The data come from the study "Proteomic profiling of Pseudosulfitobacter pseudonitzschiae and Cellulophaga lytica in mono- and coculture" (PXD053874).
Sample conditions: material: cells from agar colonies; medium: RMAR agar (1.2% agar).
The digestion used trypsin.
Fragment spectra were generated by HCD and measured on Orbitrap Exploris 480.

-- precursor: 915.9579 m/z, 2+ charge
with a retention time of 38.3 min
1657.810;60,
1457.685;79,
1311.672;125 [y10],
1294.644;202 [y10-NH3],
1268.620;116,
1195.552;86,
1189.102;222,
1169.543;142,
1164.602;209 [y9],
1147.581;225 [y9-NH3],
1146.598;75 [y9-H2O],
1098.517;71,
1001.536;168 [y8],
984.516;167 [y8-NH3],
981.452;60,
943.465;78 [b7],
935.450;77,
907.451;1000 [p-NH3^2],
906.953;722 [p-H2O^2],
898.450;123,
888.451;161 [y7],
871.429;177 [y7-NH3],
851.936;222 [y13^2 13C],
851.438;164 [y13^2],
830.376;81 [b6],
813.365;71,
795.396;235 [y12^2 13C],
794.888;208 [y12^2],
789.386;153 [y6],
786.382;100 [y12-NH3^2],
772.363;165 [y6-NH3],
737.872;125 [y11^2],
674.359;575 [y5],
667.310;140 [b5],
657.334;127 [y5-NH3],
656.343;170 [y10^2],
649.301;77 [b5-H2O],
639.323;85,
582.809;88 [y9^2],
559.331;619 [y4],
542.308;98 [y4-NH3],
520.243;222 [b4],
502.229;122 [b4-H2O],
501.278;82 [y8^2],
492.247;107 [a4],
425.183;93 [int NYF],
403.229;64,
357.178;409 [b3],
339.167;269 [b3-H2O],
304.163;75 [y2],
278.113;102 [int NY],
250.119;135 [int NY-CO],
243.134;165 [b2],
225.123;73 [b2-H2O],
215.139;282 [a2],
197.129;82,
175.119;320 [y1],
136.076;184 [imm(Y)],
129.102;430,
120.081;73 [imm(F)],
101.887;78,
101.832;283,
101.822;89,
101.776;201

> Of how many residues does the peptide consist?
14 residues.

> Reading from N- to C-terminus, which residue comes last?
Residue: arginine (R).

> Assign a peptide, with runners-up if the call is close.
EINYFYLVDDVRER, near certain